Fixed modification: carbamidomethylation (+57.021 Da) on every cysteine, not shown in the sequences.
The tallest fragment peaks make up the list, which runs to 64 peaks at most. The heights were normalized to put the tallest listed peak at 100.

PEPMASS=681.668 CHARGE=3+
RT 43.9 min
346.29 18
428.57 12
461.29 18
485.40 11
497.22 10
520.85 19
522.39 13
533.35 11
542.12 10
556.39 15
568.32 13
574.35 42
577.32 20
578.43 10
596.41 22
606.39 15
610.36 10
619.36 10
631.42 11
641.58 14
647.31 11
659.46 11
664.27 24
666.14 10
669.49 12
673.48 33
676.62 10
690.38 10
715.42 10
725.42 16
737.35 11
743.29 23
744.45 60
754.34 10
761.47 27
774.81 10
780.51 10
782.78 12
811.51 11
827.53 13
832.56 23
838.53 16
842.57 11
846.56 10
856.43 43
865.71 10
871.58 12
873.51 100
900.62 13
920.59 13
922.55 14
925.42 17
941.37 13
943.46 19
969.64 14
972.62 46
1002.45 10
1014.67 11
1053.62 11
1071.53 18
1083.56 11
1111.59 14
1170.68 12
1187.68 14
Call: TSDYEFLSQVEAVIDAGAK - almost certain
Modified residues: none; Formula: C90H139N21O33; Share of listed intensity explained: 44%; Cleavages seen: 10 of 18; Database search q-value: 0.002; Residues the ladder does not order: T1-F6, A16-K19
Fragment matches:
ion	m/z
y9	873.51
y8	744.45
y10	972.62
b7	856.43
y6	574.35
y7	673.48
b6	743.29
b8	943.46
y4	346.29
y5	461.29
b9	1071.53
b8-H2O	925.42
y6-H2O	556.39
y12	1187.68
a5	568.32
y12-NH3 or b10	1170.68

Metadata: Experimental condition: run type: fraction series; organism: Candidatus Nanohaloarchaeum antarcticus with Halorubrum lacusprofundi (enrichment co-culture); material: cells (whole cell protein extract); extract: SDS-PAGE gel slice, in-gel trypsin digest; fraction: gel slice 52-95 kDa. The digest was prepared with trypsin. Spectrometer: Orbitrap Fusion Lumos. MS2 resolution: low (0.5 m/z tolerance).